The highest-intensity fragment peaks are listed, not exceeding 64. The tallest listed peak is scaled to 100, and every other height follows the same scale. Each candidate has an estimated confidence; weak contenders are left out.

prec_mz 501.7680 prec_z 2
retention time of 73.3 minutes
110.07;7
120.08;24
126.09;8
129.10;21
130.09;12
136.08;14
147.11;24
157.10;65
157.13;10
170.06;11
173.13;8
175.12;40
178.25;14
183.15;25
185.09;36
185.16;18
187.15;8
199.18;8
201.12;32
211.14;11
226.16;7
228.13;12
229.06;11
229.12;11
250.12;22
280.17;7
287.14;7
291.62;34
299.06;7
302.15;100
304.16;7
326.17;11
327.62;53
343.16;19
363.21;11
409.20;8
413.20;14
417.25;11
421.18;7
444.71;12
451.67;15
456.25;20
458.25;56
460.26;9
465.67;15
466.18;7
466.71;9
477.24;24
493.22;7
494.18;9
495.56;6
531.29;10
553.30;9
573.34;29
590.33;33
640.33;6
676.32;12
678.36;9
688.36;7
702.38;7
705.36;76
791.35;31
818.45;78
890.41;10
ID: SPLDINICK (high, 99%)
Mods: none
Calculated mass: 1001.5216 Da
Cleavages seen: 8 of 8
Precursor neutral mass: 1001.521 Da
Ions assigned:
110.07;7 <unassigned>
120.08;24 <unassigned>
126.09;8 <unassigned>
129.10;21 <y1-H2O>
130.09;12 <y1-NH3>
136.08;14 <unassigned>
147.11;24 <y1>
157.10;65 <a2>
157.13;10 <unassigned>
170.06;11 <unassigned>
173.13;8 <unassigned>
175.12;40 <unassigned>
178.25;14 <unassigned>
183.15;25 <unassigned>
185.09;36 <b2>
185.16;18 <unassigned>
187.15;8 <unassigned>
199.18;8 <unassigned>
201.12;32 <unassigned>
211.14;11 <unassigned>
226.16;7 <unassigned>
228.13;12 <unassigned>
229.06;11 <unassigned>
229.12;11 <unassigned>
250.12;22 <y2>
280.17;7 <b3-H2O>
287.14;7 <unassigned>
291.62;34 <unassigned>
299.06;7 <unassigned>
302.15;100 <unassigned>
304.16;7 <unassigned>
326.17;11 <int PLD>
327.62;53 <unassigned>
343.16;19 <int DIN>
363.21;11 <y3>
409.20;8 <unassigned>
413.20;14 <b4>
417.25;11 <unassigned>
421.18;7 <unassigned>
444.71;12 <unassigned>
451.67;15 <unassigned>
456.25;20 <int LDIN>
458.25;56 <y8²⁺>
460.26;9 <unassigned>
465.67;15 <unassigned>
466.18;7 <unassigned>
466.71;9 <unassigned>
477.24;24 <y4>
493.22;7 <unassigned>
494.18;9 <unassigned>
495.56;6 <unassigned>
531.29;10 <unassigned>
553.30;9 <int PLDIN>
573.34;29 <unassigned>
590.33;33 <y5>
640.33;6 <b6>
676.32;12 <unassigned>
678.36;9 <unassigned>
688.36;7 <unassigned>
702.38;7 <unassigned>
705.36;76 <y6>
791.35;31 <unassigned>
818.45;78 <y7>
890.41;10 <unassigned>

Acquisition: Material from Moorella thermoacetica ATCC 39073 was analysed. Sample details: strain: ATCC 39073. The protease here was trypsin. The mass spectrometer used was Orbitrap Fusion Lumos, with HCD as the fragmentation method.